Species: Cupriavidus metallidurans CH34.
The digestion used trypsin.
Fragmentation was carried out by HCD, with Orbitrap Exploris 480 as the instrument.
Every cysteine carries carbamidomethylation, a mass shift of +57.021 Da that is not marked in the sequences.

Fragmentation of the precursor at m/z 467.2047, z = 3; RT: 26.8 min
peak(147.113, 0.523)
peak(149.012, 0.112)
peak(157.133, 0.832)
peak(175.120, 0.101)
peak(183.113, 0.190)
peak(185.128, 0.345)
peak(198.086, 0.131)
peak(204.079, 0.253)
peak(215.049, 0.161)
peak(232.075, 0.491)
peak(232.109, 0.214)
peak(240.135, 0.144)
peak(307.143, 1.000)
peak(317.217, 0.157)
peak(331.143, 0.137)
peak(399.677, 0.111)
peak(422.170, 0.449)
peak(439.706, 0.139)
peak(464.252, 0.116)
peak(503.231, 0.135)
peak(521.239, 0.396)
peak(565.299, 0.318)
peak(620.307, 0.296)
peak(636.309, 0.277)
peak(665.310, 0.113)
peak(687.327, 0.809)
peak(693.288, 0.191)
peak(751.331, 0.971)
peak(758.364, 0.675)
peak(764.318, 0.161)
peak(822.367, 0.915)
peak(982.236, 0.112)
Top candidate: ACVQSSM(+15.99)VVDCK (0.99)
Mods: oxidation on M7
Elemental formula: C54H94N16O21S3
Mass error: -1.3 ppm
Explained intensity: 34%
Backbone bonds with an ion: 7 of 11
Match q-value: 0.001
Taxon: Cupriavidus metallidurans
Order not shown by the fragments: A1-C2, Q4-M7
Explained peaks: [(307.143, "y2"), (147.113, "y1"), (232.075, "b2"), (422.170, "y3"), (521.239, "y4"), (620.307, "y5"), (204.079, "a2"), (331.143, "b3"), (503.231, "y4-H2O")]